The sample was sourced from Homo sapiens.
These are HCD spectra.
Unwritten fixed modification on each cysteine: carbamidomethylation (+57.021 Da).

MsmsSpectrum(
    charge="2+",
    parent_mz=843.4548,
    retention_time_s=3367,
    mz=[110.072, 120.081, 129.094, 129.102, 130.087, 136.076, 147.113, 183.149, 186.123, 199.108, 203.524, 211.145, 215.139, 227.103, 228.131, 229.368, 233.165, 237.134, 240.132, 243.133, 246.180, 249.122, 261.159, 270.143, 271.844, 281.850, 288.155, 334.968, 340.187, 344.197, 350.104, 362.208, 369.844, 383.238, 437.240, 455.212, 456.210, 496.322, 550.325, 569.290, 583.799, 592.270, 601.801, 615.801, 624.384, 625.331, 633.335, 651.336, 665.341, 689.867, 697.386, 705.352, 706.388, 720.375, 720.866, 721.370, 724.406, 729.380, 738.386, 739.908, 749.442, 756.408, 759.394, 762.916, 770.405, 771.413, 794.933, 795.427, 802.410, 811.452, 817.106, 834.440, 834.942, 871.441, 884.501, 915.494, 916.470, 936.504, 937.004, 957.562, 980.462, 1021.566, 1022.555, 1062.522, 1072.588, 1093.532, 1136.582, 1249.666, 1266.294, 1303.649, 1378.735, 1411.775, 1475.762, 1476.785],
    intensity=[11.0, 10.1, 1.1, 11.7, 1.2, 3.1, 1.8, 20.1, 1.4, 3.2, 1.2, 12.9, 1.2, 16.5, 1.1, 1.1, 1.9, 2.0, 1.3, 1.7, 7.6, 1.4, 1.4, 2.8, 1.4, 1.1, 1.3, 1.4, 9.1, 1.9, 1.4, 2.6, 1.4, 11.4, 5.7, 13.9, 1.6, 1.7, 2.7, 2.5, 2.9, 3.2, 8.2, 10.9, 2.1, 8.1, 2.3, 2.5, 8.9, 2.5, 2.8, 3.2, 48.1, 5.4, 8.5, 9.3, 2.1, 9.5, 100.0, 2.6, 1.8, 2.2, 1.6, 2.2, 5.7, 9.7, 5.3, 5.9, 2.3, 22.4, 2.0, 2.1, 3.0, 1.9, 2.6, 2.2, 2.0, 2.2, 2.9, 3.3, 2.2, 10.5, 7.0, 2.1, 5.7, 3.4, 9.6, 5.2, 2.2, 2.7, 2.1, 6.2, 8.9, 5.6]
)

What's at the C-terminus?
Residue: lysine (K).

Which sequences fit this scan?
#1 PLPEIDHIM[Oxidation]QLHVK (prob. 99%)

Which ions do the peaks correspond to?
738.386 = y(12)++, 706.388 = y(12)-CH4SO++, 811.452 = p-CH4SO++, 183.149 = a(2), 227.103 = internal PE, 455.212 = internal PEID, 211.145 = b(2), 129.102 = y(1)-H2O, 383.238 = y(3), 110.072 = imm H, 1021.566 = y(8), 771.413 = y(6), 1136.582 = y(9), 729.380 = y(12)-H2O++, 721.370 = b(12)++ 13C, 340.187 = internal LPE, 1475.762 = y(12), 665.341 = b(6), 720.866 = b(12)++, 625.331 = y(10)++, 246.180 = y(2), 1411.775 = y(12)-CH4SO, 437.240 = b(4), 1072.588 = y(9)-CH4SO, 770.405 = b(13)++, 794.933 = y(13)++, 1249.666 = y(10), 957.562 = y(8)-CH4SO, 705.352 = internal PEIDHI, 199.108 = internal PE-CO, 592.270 = internal PEIDH, 834.942 = p-NH3++, 1303.649 = b(11), 550.325 = b(5), 884.501 = y(7), 689.867 = y(11)++, 802.410 = b(7), 915.494 = b(8), 624.384 = y(5), 834.440 = p-H2O++, 1062.522 = b(9), 1378.735 = y(11), 237.134 = internal HV, 147.113 = y(1), 496.322 = y(4), 243.133 = internal EI, 130.087 = y(1)-NH3, 215.139 = internal EI-CO

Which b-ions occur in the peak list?
b2, b4, b5, b6, b7, b8, b9, b11, b12 and b13.